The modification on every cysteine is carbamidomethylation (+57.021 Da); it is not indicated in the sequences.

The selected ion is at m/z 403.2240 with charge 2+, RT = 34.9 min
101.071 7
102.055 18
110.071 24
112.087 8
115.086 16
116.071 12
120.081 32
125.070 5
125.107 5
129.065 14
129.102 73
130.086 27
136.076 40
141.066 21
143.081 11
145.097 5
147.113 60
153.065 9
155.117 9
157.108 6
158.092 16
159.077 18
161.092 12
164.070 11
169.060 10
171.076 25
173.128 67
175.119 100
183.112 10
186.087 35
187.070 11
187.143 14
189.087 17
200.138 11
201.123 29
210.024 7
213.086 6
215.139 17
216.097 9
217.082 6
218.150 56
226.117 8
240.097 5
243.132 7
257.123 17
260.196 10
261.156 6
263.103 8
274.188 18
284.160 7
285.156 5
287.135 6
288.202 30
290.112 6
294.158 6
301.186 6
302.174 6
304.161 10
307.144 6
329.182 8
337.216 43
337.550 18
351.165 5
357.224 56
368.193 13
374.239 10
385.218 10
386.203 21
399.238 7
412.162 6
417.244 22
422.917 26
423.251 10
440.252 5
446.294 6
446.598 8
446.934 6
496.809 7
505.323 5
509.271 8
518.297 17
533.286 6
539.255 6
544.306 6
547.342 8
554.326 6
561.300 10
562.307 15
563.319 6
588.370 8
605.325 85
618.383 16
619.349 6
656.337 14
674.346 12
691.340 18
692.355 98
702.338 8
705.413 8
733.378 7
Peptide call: LSSTLER (prob. 99%)
Molecular formula: C33H60N10O13; Precursor error: -0.8 ppm; Explained intensity: 30%; Bonds covered: 6 of 6; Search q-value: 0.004; From protein: Striated muscle-specific serine/threonine-protein kinase (Speg, Q62407); Location: 2460-2466; Measured neutral mass: 804.433 Da; Order not shown by the fragments: none
Ion assignments:
102.06,Imm-E
112.09,Imm-R-NH3
157.11,y1-H2O+
158.09,y1-NH3+
173.13,a2+
175.12,y1+
183.11,b2-H2O+
201.12,b2+
287.14,y2-NH3+
294.16,y5-H2O++
304.16,y2+
399.24,y3-H2O+
417.24,y3+
518.30,y4+
605.33,y5+
674.35,y6-H2O+
692.36,y6+

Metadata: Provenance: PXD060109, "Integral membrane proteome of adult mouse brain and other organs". The sample analysed here came from Mus musculus. The digest was prepared with trypsin.